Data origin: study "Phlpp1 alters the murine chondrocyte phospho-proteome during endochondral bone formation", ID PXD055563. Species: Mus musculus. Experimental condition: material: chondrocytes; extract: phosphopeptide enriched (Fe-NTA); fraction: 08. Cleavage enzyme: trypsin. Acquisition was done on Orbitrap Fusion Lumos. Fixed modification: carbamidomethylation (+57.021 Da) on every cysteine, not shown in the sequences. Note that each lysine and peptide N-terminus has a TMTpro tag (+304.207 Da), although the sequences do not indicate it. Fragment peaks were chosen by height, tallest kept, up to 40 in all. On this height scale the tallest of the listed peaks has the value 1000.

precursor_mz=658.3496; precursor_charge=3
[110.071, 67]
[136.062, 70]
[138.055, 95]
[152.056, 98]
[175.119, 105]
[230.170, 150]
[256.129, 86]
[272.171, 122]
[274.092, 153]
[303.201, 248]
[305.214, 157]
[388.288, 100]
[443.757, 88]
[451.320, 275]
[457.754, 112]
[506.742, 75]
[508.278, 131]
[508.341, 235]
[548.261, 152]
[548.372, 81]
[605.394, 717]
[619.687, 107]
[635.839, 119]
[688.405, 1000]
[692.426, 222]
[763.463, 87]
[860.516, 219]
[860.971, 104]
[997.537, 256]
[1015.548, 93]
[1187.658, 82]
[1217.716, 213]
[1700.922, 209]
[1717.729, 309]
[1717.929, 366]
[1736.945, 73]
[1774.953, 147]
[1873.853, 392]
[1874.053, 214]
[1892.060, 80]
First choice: RSAS[+79.9663]PETPASPGK
Confidence in the match: very likely
Modified residues: phosphorylation on S4; Molecular formula: C69[13C]14H140N19[15N]4O29P; Calculated monoisotopic mass: 1972.0276 Da; Backbone bonds with an ion: 8 of 12; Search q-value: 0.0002; Source protein: Pro-interleukin-16 (Il16, O54824); Protein positions: 677-689; Species: Mus musculus; Residues whose order the peaks leave open: R1-S4, P5-E6
Peak labels: 256.129 [PAS internal], 303.201 [y3++], 305.214 [whole tag], 451.320 [y1+], 457.754 [b6-H3PO4++], 506.742 [b6++], 508.278 [b7-H3PO4++], 508.341 [y2+], 548.261 [b7-H2O++], 605.394 [y3+], 635.839 [b10-H3PO4++], 688.405 [b4-H3PO4+], 692.426 [y4+], 763.463 [y5+], 860.516 [y6+], 1015.548 [b7-H3PO4+], 1187.658 [y9+]